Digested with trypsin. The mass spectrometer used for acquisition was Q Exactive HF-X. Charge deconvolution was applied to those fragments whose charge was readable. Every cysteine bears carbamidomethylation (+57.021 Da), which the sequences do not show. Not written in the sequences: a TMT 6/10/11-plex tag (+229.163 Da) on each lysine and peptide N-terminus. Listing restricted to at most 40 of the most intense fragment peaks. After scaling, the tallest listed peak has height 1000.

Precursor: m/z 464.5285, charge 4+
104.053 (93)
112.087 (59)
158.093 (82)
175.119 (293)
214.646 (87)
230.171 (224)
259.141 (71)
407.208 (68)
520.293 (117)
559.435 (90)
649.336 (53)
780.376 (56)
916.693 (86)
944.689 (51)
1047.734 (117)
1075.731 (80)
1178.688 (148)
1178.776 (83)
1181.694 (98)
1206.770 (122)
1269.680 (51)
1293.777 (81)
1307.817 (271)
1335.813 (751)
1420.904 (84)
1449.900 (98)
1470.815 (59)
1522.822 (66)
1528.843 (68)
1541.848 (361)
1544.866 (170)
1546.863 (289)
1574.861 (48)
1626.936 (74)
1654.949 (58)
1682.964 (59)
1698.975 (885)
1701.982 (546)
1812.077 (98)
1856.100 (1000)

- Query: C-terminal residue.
  That is arginine (R).

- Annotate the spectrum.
  175.119: y1 | 407.208: y3 | 520.293: y4 | 649.336: y5 | 780.376: y6 | 944.689: b2 | 1075.731: b3 | 1206.770: b4 | 1335.813: b5 | 158.093: y1-NH3 | 259.141: y2-NH3 | 559.435: a1 | 916.693: a2 | 1047.734: a3 | 1178.776: a4 | 1307.817: a5 | 104.053: Imm-M | 112.087: Imm-R-NH3 | 230.171: whole tag

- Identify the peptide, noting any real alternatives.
  KKMMEIMTR
Reliability: 0.99

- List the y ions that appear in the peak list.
  y1, y3, y4, y5 and y6.

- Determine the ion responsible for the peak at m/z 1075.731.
  m/z 1075.731 corresponds to b3, i.e. the first 3 residues (KKM), charge 1+.

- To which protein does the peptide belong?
  Small ribosomal subunit protein eS1 (RPS3A, P61247), residues 166 to 174.